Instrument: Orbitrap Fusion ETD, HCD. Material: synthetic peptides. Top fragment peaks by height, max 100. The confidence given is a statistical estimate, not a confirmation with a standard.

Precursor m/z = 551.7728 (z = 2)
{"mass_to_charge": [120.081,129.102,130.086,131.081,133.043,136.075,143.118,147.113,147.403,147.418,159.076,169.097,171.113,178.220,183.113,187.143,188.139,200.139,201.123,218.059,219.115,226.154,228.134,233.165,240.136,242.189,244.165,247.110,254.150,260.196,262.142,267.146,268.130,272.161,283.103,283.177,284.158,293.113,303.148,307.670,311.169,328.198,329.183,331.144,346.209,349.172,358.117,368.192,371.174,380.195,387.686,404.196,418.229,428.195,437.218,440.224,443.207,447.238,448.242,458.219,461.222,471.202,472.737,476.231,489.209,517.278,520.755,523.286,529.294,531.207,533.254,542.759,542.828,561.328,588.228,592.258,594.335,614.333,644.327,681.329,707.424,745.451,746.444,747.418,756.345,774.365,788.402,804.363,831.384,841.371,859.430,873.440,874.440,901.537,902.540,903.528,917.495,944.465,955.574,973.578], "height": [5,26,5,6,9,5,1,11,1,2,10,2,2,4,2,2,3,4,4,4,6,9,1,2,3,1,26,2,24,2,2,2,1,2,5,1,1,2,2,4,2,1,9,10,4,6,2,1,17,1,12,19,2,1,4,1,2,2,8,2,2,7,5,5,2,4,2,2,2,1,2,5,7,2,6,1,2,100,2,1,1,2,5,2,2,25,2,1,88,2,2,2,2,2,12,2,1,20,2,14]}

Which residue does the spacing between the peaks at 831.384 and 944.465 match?
The interval measures 113.081 and matches leucine or isoleucine (L/I), residue mass 113.084.

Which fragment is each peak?
147.113 = y1 +K | 244.165 = y2 +P | 404.196 = y3 +C[Carbamidomethyl] | 517.278 = y4 +L | 614.333 = y5 +P | 307.670 = y5++ | 774.365 = y6 +C[Carbamidomethyl] | 387.686 = y6++ | 831.384 = y7 +G | 944.465 = y8 +L | 472.737 = y8++ | 159.076 = b2 +GT | 272.161 = b3 +L | 329.183 = b4 +G | 489.209 = b5 +C[Carbamidomethyl] | 129.102 = y1-H2O | 130.086 = y1-NH3 | 226.154 = y2-H2O | 254.150 = b3-H2O | 311.169 = b4-H2O | 471.202 = b5-H2O | 841.371 = b8-H2O | 131.081 = a2 | 461.222 = a5 | 143.118 = internal LG-CO | 171.113 = internal LG | 218.059 = internal GC[Carbamidomethyl] | 331.144 = internal LGC[Carbamidomethyl] | 371.174 = internal C[Carbamidomethyl]PL | 428.195 = internal LGC[Carbamidomethyl]P | 531.207 = internal C[Carbamidomethyl]PLC[Carbamidomethyl] | 133.043 = Imm-C(cam)

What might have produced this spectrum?
GTLGC[Carbamidomethyl]PLC[Carbamidomethyl]PK, probability 0.99

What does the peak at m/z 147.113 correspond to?
m/z 147.113 represents y1, namely the last residue (K), charge 1+.

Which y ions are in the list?
y1, y2, y3, y4, y5, y6, y7 and y8.

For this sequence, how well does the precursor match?
Taking 551.7728 as the calculated m/z, the error equals 0.0 ppm.

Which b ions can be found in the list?
b2, b3, b4 and b5.